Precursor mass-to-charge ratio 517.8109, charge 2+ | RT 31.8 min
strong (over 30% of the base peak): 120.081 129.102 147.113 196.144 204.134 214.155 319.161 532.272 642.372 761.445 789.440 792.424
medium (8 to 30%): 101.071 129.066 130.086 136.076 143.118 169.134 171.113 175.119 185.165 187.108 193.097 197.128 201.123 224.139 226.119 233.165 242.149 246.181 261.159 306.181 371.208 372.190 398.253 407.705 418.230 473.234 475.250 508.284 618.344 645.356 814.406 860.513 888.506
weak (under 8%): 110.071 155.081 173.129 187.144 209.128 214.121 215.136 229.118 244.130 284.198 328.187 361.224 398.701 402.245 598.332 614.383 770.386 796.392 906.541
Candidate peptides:
1. [Carbamidomethyl]-ALRPFFVK, 65%
2. none of these, 35%
Observed mass: 1033.607 Da
Matched peaks:
imm F 120.08
b_6 789.44
y_1-H2O 129.10
a_2 214.16
y_1 147.11
a_6 761.45
b_5 642.37
a_7 860.51
y_1-NH3 130.09
b_2-H2O 224.14
b_7 888.51
b_2 242.15
a_1 101.07
b_3 398.25
y_2 246.18
b_1 129.07

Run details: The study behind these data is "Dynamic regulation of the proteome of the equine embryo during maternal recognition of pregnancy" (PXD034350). The specimen is from Equus caballus. Sample details: material: embryo (conceptus). The enzyme used for digestion was trypsin. The peptide ions were fragmented by HCD; the mass spectrometer was Q Exactive HF.